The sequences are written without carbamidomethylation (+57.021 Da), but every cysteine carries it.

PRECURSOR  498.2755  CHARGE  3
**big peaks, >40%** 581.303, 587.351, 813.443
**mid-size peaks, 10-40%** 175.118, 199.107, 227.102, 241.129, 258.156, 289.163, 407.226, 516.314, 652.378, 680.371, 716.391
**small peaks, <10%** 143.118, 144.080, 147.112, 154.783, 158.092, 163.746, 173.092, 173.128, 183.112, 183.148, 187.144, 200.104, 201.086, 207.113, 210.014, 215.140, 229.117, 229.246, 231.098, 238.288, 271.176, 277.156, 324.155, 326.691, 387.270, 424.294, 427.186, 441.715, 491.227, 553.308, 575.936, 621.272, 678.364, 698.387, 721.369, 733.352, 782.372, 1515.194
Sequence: TRPPEVPEAEVLR 99%
Modified residues: none
Precursor error: +0.1 ppm
Matched intensity: 83%
Cleavages seen: 8 of 12
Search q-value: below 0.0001
From protein: Transcription termination/antitermination protein NusG (nusG, A0A162GHP5)
Residues: 94-106
Measured neutral mass: 1491.805 Da
Peak labels: y1-NH3 (158.092), int(EA-CO) (173.092), y1 (175.118), int(PE-CO) (199.107), int(EA) (201.086), int(PE) (227.102), int(EV) (229.117), b2-NH3 (241.129), b2 (258.156), y2-NH3 (271.176), int(PPE) (324.155), y3 (387.270), y7^2+ (407.226), y4 (516.314), a5 (553.308), b5 (581.303), y5 (587.351), a6 (652.378), b6 (680.371), y6-H2O (698.387), y6 (716.391), y7 (813.443)

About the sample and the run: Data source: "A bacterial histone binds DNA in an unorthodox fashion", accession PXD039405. The proteins were cleaved with trypsin. Peptide fragmentation: HCD.